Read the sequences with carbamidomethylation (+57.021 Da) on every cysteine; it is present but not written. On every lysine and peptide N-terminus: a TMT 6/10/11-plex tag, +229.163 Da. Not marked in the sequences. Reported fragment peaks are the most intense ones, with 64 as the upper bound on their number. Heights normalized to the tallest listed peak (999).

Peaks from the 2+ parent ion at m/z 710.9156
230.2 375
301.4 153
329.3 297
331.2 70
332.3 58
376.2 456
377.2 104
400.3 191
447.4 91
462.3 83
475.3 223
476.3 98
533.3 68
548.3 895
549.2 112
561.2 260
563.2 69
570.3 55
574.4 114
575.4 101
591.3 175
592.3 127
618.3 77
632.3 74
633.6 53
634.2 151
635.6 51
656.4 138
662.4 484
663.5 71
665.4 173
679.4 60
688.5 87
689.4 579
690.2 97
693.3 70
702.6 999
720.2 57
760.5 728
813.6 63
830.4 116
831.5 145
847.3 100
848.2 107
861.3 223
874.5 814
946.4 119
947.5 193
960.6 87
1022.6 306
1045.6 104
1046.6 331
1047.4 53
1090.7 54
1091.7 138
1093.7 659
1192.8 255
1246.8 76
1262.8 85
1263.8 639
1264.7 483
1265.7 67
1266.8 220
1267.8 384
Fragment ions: [(376.2, "y1+ +K"), (475.3, "y2+ +V"), (574.4, "y3+ +V"), (830.4, "y5+ +QQ"), (1090.7, "y7+ +ME"), (331.2, "b1+ +T"), (462.3, "b2+ +M"), (591.3, "b3+ +E"), (847.3, "b5+ +QQ"), (946.4, "b6+ +V"), (1045.6, "b7+ +V"), (813.6, "y5-NH3+"), (563.2, "a3+"), (377.2, "y1+ M+1"), (476.3, "y2+ M+1")]
Interpretation: TMEQQVVK
Reliability: fairly confident, 90%
Next best: none found
Protein match: Calcium load-activated calcium channel (PAPYR_5230, A0ABQ8UKJ5)
Organism: Paratrimastix pyriformis
Precursor neutral mass: 1419.817 Da
Cleavage: one end was not made by the enzyme

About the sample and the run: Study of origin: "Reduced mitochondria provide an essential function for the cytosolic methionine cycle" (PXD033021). The sample is from Paratrimastix pyriformis. Proteins were subjected to digestion with trypsin. These are CID spectra acquired on Orbitrap Fusion. Low-resolution MS/MS; allow 0.5 m/z on fragment masses.